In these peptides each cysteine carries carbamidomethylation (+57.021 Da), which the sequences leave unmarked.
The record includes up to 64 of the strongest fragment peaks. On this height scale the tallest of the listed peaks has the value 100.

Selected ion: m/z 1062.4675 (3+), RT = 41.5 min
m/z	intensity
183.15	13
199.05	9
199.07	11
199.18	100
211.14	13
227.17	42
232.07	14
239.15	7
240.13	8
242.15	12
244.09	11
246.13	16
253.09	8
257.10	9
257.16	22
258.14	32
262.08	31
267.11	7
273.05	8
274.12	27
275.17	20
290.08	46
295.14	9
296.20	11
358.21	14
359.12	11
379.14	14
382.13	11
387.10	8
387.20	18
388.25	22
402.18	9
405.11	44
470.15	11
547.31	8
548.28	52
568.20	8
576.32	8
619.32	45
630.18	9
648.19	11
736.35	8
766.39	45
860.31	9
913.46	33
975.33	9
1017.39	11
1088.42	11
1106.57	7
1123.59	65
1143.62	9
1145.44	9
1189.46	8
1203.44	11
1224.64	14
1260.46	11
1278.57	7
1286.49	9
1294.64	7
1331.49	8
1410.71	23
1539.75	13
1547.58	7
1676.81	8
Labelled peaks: 183.15 = internal PL-28 | 199.18 = a2 | 211.14 = internal PL | 227.17 = b2 | 232.07 = internal AC | 242.15 = internal LQ | 244.09 = internal DGA | 246.13 = internal LC-28 | 253.09 = internal DH | 257.16 = y2-18 | 258.14 = y2-17 | 262.08 = internal CE-28 | 267.11 = internal HE | 274.12 = internal LC | 275.17 = y2 | 290.08 = internal CE | 295.14 = internal FF | 358.21 = internal PLF | 359.12 = internal DGAD | 379.14 = internal FAC | 382.13 = internal EDH | 387.10 = internal CED-18 | 387.20 = b3 | 388.25 = y3 | 402.18 = internal CLQ | 405.11 = internal CED | 548.28 = y4 | 576.32 = internal PLFFA | 619.32 = y5 | 736.35 = internal PLFFAC | 766.39 = y6 | 913.46 = y7 | 1106.57 = y9-17 | 1123.59 = y9 | 1224.64 = y10 | 1410.71 = y12 | 1539.75 = y13 | 1676.81 = y14
Peptide call: ILCEDGADLDYEDHEGETPLFFACLQK
Match confidence: almost certain, 99%
Other possibilities: -
PTMs: only the fixed ones; Formula: C139H205N33O49S2; Calculated monoisotopic mass: 3184.4005 Da; Precursor mass error: -6.2 ppm; Backbone bonds with an ion: 13 of 26; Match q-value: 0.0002; Organism: Flavobacterium johnsoniae

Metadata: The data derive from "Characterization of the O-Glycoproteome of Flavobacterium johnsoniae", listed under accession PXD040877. Taxon: Flavobacterium johnsoniae UW101. Recorded for this sample: strain: UW101; material: soluble fraction; extract: SDS-PAGE gel bands, trypsin digest. The proteins underwent trypsin digestion. Data acquired on Orbitrap Fusion Lumos.